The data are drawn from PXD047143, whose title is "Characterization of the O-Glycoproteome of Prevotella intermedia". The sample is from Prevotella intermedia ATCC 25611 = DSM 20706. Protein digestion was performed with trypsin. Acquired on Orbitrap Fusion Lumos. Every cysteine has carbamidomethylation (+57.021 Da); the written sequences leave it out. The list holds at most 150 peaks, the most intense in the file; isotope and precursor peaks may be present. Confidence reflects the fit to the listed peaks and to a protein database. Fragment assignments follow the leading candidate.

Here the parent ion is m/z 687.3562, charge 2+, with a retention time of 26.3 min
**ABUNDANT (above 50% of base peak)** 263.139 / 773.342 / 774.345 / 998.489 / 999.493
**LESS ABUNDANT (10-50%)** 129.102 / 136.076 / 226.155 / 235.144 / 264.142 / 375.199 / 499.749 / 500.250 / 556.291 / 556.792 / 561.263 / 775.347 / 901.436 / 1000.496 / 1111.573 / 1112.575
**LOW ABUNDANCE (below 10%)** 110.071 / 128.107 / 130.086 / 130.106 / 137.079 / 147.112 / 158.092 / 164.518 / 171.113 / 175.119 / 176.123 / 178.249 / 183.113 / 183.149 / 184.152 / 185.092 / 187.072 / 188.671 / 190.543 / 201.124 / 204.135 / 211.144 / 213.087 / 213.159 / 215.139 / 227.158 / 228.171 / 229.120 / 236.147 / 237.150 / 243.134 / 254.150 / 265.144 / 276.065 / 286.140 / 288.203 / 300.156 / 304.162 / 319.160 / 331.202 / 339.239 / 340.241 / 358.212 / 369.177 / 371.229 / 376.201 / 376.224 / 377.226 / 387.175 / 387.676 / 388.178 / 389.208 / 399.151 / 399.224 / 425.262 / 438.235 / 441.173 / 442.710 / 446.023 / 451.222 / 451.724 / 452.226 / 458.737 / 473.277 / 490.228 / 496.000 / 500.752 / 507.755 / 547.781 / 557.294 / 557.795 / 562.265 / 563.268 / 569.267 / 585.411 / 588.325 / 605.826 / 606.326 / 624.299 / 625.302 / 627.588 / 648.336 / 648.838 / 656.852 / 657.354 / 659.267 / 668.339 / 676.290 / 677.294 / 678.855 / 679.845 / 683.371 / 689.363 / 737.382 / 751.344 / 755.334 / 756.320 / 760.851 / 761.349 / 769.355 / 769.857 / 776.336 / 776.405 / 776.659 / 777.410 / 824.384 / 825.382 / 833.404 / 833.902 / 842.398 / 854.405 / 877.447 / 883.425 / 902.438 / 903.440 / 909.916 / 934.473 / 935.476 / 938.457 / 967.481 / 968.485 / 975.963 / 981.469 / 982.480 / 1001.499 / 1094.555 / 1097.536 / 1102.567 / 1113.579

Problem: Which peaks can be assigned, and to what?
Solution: 136.076 = imm Y | 137.079 = imm Y+i | 158.092 = y1-NH3 | 175.119 = y1 | 176.123 = y1+i | 183.149 = internal-LP-CO | 184.152 = internal-LP-CO+i | 185.092 = internal-PD-CO | 187.072 = internal-DA | 211.144 = internal-LP | 213.087 = internal-PD | 213.159 = internal-VL | 226.155 = internal-PK | 227.158 = internal-PK+i | 235.144 = a2 | 236.147 = a2+i | 237.150 = a2+2i | 263.139 = b2 | 264.142 = b2+i | 265.144 = b2+2i | 304.162 = y2 | 339.239 = internal-LPK | 340.241 = internal-LPK+i | 358.212 = b3-H2O | 375.199 = y3 | 376.201 = y3+i | 376.224 = b3 | 377.226 = b3+i | 387.175 = y7(2+) | 387.676 = y7(2+)+i | 388.178 = y7(2+)+2i | 399.151 = internal-PDAD | 438.235 = internal-PKPD | 442.710 = y8-NH3(2+) | 451.222 = y8(2+) | 451.724 = y8(2+)+i | 452.226 = y8(2+)+2i | 473.277 = b4 | 490.228 = y4 | 499.749 = y9(2+) | 500.250 = y9(2+)+i | 500.752 = y9(2+)+2i | 547.781 = y10-NH3(2+) | 556.291 = y10(2+) | 556.792 = y10(2+)+i | 557.294 = y10(2+)+2i | 557.795 = y10(2+)+3i | 561.263 = y5 | 562.265 = y5+i | 563.268 = y5+2i | 605.826 = y11(2+) | 606.326 = y11(2+)+i | 624.299 = internal-PKPDAD | 625.302 = internal-PKPDAD+i | 659.267 = y6-NH3 | 676.290 = y6 | 677.294 = y6+i | 755.334 = y7-H2O | 756.320 = y7-NH3 | 773.342 = y7 | 774.345 = y7+i | 775.347 = y7+2i | 883.425 = y8-H2O | 901.436 = y8 | 902.438 = y8+i | 903.440 = y8+2i | 981.469 = y9-NH3 | 982.480 = y9-NH3+i | 998.489 = y9 | 999.493 = y9+i | 1000.496 = y9+2i | 1001.499 = y9+3i | 1094.555 = y10-NH3 | 1111.573 = y10 | 1112.575 = y10+i | 1113.579 = y10+2i

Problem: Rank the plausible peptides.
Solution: YVLPKPDADAER (prob. 99%)

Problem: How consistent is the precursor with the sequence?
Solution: The m/z calculates to 687.3566, so the error is -0.6 ppm.